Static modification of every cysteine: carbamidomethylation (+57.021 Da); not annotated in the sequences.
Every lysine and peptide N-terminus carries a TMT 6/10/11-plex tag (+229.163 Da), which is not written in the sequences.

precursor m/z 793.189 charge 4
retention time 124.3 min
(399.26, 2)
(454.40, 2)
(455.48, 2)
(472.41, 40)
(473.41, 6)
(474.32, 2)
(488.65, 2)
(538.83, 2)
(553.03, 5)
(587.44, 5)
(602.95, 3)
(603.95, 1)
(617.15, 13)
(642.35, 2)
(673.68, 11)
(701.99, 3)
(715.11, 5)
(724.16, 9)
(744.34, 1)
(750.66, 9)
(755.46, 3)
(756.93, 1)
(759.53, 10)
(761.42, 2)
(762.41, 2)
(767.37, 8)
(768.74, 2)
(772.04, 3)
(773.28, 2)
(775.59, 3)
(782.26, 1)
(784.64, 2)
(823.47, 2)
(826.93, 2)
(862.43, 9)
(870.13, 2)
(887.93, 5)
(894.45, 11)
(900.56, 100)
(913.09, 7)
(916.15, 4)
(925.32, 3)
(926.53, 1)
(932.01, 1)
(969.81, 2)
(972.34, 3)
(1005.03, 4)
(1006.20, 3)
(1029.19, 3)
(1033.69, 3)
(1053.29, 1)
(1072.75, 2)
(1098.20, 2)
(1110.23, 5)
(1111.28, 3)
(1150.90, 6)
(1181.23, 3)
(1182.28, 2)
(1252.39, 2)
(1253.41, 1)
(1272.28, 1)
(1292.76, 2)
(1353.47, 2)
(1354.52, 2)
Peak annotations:
472.41 y4
913.09 y18²⁺
969.81 y19²⁺ +L
1033.69 y20²⁺ +Q
553.03 b5²⁺
617.15 b6²⁺ +Q
673.68 b7²⁺ +L
724.16 b8²⁺ +T
759.53 b9²⁺ +A
916.15 b13²⁺
1029.19 b15²⁺ +IL
1072.75 b16²⁺ +S
1150.90 b17²⁺ +R
900.56 b21³⁺
755.46 y7-H2O
750.66 b9-H2O²⁺
894.45 b21-H2O³⁺
473.41 y4+i
Candidate: KPQYEQLTAAGQGILSRPGEDPSLR - very high
Molecular formula: C133[13C]8H231N37[15N]2O43
Explained intensity: 68%
Protein: Dystonin (DST, Q03001)
Position in protein: 4679-4703
Species: Homo sapiens
Measured neutral mass: 3168.727 Da
Order not fixed by the main ion series: K1-E5, A10-G13, P18-D21, P22-R25

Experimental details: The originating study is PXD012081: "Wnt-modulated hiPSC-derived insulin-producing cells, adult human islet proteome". The sample originates from Homo sapiens. Conditions of this sample: run type: fraction series; material: hiPSC-derived pancreatic endocrine cells and adult pancreatic islets (mixed in TMT pool); extract: basic pH reversed-phase peptide fraction. The digesting enzyme was trypsin. The instrument in this experiment was Orbitrap Fusion; ions were fragmented by CID. MS2 resolution: low (0.5 m/z tolerance).